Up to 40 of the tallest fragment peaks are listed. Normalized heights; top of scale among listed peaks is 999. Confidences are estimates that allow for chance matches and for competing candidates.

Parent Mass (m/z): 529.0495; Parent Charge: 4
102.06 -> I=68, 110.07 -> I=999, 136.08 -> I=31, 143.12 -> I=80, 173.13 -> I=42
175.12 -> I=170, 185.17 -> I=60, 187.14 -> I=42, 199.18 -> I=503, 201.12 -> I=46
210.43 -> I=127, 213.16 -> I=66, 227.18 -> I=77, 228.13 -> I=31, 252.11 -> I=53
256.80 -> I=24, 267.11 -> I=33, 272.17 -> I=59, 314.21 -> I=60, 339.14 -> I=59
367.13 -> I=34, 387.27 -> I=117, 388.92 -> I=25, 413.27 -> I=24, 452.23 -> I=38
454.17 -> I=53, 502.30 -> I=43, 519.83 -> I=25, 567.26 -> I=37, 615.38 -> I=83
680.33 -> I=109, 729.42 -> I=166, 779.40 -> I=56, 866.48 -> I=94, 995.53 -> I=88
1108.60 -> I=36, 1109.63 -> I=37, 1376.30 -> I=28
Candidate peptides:
  LLDGGHSLIVIEHNLDVIR [0.99]
Error: -0.1 ppm; Backbone bonds with an ion: 10 of 18; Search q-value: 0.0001; Protein's organism: Cupriavidus necator; Neutral mass: 2112.169 Da; Stretches of unproven order: D3-S7, L8-V10, V17-I18
Peaks accounted for:
102.06 -> I=68 (imm(E)), 110.07 -> I=999 (imm(H)), 136.08 -> I=31 (unknown), 143.12 -> I=80 (unknown), 173.13 -> I=42 (internal-SL-CO)
175.12 -> I=170 (y1), 185.17 -> I=60 (internal-IV-CO), 187.14 -> I=42 (unknown), 199.18 -> I=503 (a2), 201.12 -> I=46 (internal-SL)
210.43 -> I=127 (unknown), 213.16 -> I=66 (internal-IV), 227.18 -> I=77 (b2), 228.13 -> I=31 (internal-NL), 252.11 -> I=53 (internal-HN)
256.80 -> I=24 (unknown), 267.11 -> I=33 (internal-EH), 272.17 -> I=59 (unknown), 314.21 -> I=60 (a3), 339.14 -> I=59 (internal-GGHS)
367.13 -> I=34 (internal-DGGH), 387.27 -> I=117 (y3), 388.92 -> I=25 (unknown), 413.27 -> I=24 (internal-SLIV), 452.23 -> I=38 (unknown)
454.17 -> I=53 (unknown), 502.30 -> I=43 (y4), 519.83 -> I=25 (unknown), 567.26 -> I=37 (unknown), 615.38 -> I=83 (y5)
680.33 -> I=109 (b7), 729.42 -> I=166 (y6), 779.40 -> I=56 (unknown), 866.48 -> I=94 (y7), 995.53 -> I=88 (y8)
1108.60 -> I=36 (y9), 1109.63 -> I=37 (unknown), 1376.30 -> I=28 (unknown)

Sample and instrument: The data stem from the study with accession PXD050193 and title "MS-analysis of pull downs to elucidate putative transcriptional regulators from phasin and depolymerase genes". Organism of origin: Cupriavidus necator H16. Experimental condition: strain: Re2058/pCB113 (derived from H16); material: promoter pull-down eluate from crude protein extract; medium: mineral salts medium with canola oil and urea; treatment: promoter DNA pull-down. Cleavage enzyme: trypsin. Spectrometer: Q Exactive HF. Processing: isotope clusters collapsed and converted to charge 1; other peaks left as measured.